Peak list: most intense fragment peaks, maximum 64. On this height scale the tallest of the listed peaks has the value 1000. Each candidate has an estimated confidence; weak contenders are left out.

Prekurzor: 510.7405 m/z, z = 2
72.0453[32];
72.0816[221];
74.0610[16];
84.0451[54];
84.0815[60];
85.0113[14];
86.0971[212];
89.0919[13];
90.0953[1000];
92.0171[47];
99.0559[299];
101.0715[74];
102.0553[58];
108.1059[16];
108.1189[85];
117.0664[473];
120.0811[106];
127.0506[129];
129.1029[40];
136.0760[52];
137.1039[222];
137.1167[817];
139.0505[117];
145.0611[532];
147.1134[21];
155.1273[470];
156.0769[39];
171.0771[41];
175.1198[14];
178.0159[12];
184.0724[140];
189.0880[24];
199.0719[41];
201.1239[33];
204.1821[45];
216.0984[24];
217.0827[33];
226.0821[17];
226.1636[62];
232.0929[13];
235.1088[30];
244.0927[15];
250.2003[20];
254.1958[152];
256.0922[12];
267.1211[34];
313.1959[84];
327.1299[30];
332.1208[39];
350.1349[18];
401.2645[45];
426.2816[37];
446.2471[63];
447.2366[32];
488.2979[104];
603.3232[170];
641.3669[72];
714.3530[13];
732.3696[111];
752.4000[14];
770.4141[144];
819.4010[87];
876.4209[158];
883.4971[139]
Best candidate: GSGSEDSFVK[+8.0142]
How sure: 99%
Mods: a heavy SILAC label on K10; Molecular formula: C36[13C]6H65N9[15N]2O18; Error: +1.3 ppm; Matched intensity: 53%; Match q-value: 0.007; Neutral mass: 1019.466 Da
Fragment ions:
ion	m/z
immonium V	72.0816
immonium E-H2O	84.0451
immonium E	102.0553
a2	117.0664
immonium F	120.0811
b2-H2O	127.0506
y1-H2O	137.1167
b2	145.0611
y1	155.1273
b3-H2O	184.0724
SGS internal	232.0929
y2	254.1958
DSF internal	350.1349
y3	401.2645
y4	488.2979
y5	603.3232
y6-H2O	714.3530
y6	732.3696
y7	819.4010
y8	876.4209

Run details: Proteolysis was carried out with trypsin. The experiment used Q Exactive Plus as its mass spectrometer. The peak lists were processed by MaxQuant, which moves fragments of known charge to their 1+ m/z.